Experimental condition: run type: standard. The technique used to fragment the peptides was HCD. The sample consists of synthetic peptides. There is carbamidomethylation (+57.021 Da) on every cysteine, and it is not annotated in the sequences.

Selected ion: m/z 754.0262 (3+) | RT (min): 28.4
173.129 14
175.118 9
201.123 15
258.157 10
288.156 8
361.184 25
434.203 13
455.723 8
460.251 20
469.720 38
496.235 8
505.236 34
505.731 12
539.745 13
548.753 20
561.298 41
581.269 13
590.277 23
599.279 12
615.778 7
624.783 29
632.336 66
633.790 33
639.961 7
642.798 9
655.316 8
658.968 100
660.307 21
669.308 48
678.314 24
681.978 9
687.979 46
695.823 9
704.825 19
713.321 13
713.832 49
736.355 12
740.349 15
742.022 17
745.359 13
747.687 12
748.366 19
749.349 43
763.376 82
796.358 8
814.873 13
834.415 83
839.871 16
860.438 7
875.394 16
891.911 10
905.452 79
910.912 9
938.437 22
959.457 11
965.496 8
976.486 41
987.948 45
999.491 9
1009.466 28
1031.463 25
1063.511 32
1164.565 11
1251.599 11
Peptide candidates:
#1 TRPEDGGPGAASTSAAAMATVGER, probability 99%
Elemental formula: C90H150N30O36S
Precursor error: +0.8 ppm
Intensity explained: 69%
Bonds covered: 17 of 23
Measured neutral mass: 2259.057 Da
Explained peaks:
- int TV-CO, 173.13
- y1, 175.12
- int TV, 201.12
- b2, 258.16
- y3, 361.18
- b9²⁺, 434.20
- y4, 460.25
- b10²⁺, 469.72
- b11-H2O²⁺, 496.24
- b11²⁺, 505.24
- b12-H2O²⁺, 539.75
- b12²⁺, 548.75
- y5, 561.30
- b5-H2O, 581.27
- b13-H2O²⁺, 590.28
- b5, 599.28
- y6, 632.34
- b14-H2O²⁺, 633.79
- b14²⁺, 642.80
- b15-H2O²⁺, 669.31
- b15²⁺, 678.31
- b16-H2O²⁺, 704.83
- b7, 713.32
- b16²⁺, 713.83
- b17-H2O²⁺, 740.35
- y7-H2O, 745.36
- b17²⁺, 749.35
- y7, 763.38
- b18²⁺, 814.87
- y8, 834.42
- b20-H2O²⁺, 891.91
- y9, 905.45
- b10, 938.44
- y10-NH3, 959.46
- y10, 976.49
- b11, 1009.47
- y11, 1063.51
- y12, 1164.57
- y13, 1251.60